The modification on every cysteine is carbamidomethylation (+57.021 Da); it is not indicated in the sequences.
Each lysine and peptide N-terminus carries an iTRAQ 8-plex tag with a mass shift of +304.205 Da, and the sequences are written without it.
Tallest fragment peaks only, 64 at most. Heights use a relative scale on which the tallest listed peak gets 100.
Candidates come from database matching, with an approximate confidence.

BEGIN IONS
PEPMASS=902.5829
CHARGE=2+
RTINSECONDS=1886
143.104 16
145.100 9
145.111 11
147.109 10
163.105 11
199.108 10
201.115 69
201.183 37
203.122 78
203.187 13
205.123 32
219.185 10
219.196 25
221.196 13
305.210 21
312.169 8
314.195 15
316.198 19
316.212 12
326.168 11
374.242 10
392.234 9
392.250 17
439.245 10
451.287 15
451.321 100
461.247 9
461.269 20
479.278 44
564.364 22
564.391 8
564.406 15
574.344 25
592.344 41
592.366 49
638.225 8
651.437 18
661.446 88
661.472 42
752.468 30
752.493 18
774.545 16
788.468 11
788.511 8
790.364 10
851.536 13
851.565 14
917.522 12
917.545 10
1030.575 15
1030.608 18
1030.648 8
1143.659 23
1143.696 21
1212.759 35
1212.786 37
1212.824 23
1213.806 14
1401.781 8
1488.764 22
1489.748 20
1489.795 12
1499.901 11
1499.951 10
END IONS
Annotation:
y1: 451.321
y2: 564.406
y3: 661.446
y4: 774.545
y8: 1212.786
b1: 392.250
b2: 479.278
b3: 592.366
b5: 788.468
b6: 917.522
b7: 1030.608
b8: 1143.696
b2-18: 461.269
b3-18: 574.344
a2: 451.287
a3: 564.364
ID: SSIPVEIIPIK
Confidence: firm, 99%
Chemical formula: C70[13C]14H146N18[15N]2O22; Precursor mass error: +10.1 ppm; Intensity explained: 37%; Cleavages seen: 9 of 10; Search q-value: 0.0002; Observed mass: 1803.151 Da; Order not shown by the fragments: P4-V5

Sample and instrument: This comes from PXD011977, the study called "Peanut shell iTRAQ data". Species: Arachis hypogaea. Sample details: run type: fraction series; material: shell; extract: high-pH reversed-phase peptide fraction; itraq channels: mixed treatment conditions. Digestion: trypsin. The spectra were recorded on TripleTOF 5600.